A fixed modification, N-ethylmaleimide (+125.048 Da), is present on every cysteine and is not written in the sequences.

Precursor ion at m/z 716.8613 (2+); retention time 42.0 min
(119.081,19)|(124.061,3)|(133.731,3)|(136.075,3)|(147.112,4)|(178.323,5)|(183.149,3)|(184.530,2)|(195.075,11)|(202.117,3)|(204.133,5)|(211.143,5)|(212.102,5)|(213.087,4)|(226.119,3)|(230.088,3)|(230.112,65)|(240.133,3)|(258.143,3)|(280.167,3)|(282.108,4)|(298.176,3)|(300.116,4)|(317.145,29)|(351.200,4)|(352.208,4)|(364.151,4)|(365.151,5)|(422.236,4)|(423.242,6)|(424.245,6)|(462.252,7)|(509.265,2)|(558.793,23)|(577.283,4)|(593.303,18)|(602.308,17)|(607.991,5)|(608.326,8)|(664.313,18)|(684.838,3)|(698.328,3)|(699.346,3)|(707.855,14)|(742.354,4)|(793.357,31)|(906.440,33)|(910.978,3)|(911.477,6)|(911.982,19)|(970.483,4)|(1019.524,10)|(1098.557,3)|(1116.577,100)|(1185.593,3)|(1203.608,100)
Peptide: TQSPLLESDSVEK
Match confidence: confident, 99%
Error: -0.9 ppm; Cleavages seen: 9 of 12; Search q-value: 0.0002; Neutral mass: 1431.708 Da; Residues the ladder does not order: T1-Q2, S10-E12
Ion assignments: y1 at 147.112; internal PL-CO at 183.149; a2 at 202.117; internal PL at 211.143; b2-H2O at 212.102; b2-NH3 at 213.087; b2 at 230.112; y2-H2O at 258.143; internal SPL-H2O at 280.167; internal SPL at 298.176; b3-NH3 at 300.116; b3 at 317.145; y4 at 462.252; y10^2 at 558.793; y5 at 577.283; y11-H2O^2 at 593.303; y11^2 at 602.308; y6 at 664.313; precursor-H2O^2 at 707.855; y7 at 793.357; y8 at 906.440; y9 at 1019.524; y10-H2O at 1098.557; y10 at 1116.577; y11-H2O at 1185.593; y11 at 1203.608

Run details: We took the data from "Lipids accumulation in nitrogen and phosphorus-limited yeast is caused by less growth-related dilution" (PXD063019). The study covers Yarrowia lipolytica and Rhodotorula toruloides. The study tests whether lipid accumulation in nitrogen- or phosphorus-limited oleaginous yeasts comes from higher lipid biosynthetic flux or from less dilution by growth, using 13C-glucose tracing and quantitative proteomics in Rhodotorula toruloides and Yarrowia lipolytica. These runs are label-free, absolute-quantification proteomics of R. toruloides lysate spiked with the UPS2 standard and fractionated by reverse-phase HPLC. The sample: strain: IFO0880; material: cells; method: label-free data-dependent acquisition, Orbitrap Fusion Lumos. The digestion used trypsin. Method used for fragmentation: HCD.